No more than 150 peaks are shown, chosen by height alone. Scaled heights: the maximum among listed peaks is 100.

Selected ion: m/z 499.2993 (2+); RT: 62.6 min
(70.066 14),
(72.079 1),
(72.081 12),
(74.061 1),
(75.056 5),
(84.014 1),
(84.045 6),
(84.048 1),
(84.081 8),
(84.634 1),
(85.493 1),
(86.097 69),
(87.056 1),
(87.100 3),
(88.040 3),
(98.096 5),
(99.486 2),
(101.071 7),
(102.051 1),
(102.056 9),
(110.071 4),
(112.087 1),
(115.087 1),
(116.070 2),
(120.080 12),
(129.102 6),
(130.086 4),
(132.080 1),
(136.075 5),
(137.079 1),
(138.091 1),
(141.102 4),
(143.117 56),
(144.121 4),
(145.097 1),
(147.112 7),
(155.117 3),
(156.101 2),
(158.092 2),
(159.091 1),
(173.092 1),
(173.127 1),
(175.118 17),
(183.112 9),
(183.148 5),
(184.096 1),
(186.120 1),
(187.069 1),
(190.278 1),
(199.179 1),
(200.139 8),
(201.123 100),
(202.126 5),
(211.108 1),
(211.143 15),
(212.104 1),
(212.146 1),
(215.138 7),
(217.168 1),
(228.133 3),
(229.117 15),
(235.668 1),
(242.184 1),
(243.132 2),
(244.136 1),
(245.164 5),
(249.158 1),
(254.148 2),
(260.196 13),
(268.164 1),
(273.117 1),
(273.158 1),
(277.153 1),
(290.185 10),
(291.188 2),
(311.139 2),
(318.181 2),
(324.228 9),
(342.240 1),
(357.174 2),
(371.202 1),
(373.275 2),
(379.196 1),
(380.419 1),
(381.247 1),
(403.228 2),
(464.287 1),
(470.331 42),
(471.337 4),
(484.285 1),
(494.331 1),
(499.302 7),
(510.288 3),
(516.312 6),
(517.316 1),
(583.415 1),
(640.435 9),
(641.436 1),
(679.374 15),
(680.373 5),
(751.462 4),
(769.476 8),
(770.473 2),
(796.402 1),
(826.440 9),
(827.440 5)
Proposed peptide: DLEGIPLLK (prob. 99%)
Calculated monoisotopic mass: 996.5855 Da; Cleavages seen: 7 of 8; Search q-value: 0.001; Protein: Protein-serine/threonine kinase (PHATRDRAFT_50961, B7G0X2); Position in protein: 41-49; Precursor neutral mass: 996.584 Da; Residues the ladder does not order: D1-L2
Fragment ions: 147.112 y1 | 260.196 y2 | 373.275 y3 | 470.331 y4 | 235.668 y4(2+) | 583.415 y5 | 640.435 y6 | 769.476 y7 | 229.117 b2 | 129.102 y1-H2O | 130.086 y1-NH3 | 242.184 y2-H2O | 751.462 y7-H2O | 211.108 b2-H2O | 88.040 a1 | 201.123 a2 | 183.148 internal IP-CO | 187.069 internal EG | 211.143 internal IP | 215.138 internal LE-CO | 243.132 internal LE | 268.164 internal GIP | 324.228 internal IPL | 381.247 internal GIPL | 70.066 P immonium | 84.045 E-H2O immonium | 84.081 K-NH3 immonium | 86.097 L/I immonium | 102.056 E immonium | 87.100 L/I immonium iso1 | 202.126 a2 iso1 | 212.146 internal IP iso1 | 471.337 y4 iso1 | 641.436 y6 iso1 | 770.473 y7 iso1

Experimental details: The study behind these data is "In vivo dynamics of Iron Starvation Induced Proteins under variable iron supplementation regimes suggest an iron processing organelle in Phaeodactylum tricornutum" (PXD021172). The sample was taken from Phaeodactylum tricornutum. Sample details: material: cells. Peptides were produced with trypsin as the protease. Mass spectrometer used: Q Exactive Plus.